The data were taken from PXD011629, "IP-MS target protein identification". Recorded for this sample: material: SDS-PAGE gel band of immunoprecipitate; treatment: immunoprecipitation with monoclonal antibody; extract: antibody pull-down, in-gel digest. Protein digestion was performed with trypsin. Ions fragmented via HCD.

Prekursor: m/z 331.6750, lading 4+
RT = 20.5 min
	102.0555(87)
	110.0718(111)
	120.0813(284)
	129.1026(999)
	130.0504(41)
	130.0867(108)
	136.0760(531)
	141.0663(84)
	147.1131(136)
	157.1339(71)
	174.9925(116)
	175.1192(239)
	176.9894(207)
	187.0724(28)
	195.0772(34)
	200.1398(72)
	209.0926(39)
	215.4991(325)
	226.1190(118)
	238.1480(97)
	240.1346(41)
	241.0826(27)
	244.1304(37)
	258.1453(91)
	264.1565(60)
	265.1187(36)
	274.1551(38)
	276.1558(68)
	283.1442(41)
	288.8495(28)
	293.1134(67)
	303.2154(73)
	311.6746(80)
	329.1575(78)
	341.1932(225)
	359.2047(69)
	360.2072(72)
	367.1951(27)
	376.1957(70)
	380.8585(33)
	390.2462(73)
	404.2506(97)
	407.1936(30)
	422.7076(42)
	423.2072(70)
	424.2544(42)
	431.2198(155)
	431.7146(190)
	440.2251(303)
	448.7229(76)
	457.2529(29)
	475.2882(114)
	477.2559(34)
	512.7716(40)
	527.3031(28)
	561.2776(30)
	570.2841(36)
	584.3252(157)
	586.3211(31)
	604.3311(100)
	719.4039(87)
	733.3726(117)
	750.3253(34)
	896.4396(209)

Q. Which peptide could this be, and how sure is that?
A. LADKYEEAKEK
Confidence: 0.99
Other contenders: n/a

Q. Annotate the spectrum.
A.
mz,ion
129.1026,y1-H2O
136.0760,Imm-Y
896.4396,y7
147.1131,y1
733.3726,y6
475.2882,y4
130.0867,y1-NH3
604.3311,y5
238.1480,y4 2+
404.2506,y3
258.1453,y2-H2O
102.0555,Imm-E
448.7229,y7 2+
157.1339,a2
276.1558,y2
512.7716,y8 2+
570.2841,y9 2+
586.3211,y5-H2O
561.2776,y9-H2O 2+
407.1936,internal DKY
367.1951,y6 2+

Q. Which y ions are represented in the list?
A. y1, y2, y3, y4, y5, y6, y7, y8 and y9.